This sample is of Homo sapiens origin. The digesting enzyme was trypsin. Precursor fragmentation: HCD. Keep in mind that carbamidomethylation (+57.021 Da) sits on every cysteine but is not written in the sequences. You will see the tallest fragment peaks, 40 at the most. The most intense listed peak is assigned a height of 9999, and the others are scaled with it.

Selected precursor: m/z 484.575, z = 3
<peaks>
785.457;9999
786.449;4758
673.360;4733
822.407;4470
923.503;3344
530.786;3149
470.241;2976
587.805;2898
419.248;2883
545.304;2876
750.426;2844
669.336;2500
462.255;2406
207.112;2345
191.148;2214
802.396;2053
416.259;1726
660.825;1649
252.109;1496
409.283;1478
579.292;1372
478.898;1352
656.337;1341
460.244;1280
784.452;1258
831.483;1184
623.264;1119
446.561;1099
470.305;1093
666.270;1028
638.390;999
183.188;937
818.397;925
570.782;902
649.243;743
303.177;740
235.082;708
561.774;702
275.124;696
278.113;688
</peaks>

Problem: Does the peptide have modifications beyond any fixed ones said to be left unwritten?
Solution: Yes, modified as follows: carbamylation on the N-terminus.

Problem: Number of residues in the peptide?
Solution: Residues: 11.

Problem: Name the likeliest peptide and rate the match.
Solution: [Carbamyl]-AYNHHIQELQR
Chance of being right: 0.99
Next best: nothing close

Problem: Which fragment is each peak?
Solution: 303.177 = y2 +QR | 416.259 = y3 +L | 545.304 = y4 +E | 673.360 = y5 +Q | 786.449 = y6 +I | 923.503 = y7 +H | 462.255 = y7++ | 530.786 = y8++ +H | 587.805 = y9++ +N | 669.336 = y10++ +Y | 446.561 = y10+++ | 278.113 = b2 +[Carbamyl]-AY | 666.270 = b5 +NHH | 656.337 = y5-NH3 | 579.292 = y9-NH3++ | 660.825 = y10-NH3++ | 649.243 = b5-NH3 | 478.898 = p-NH3+++ | 252.109 = int(NH) | 275.124 = int(HH)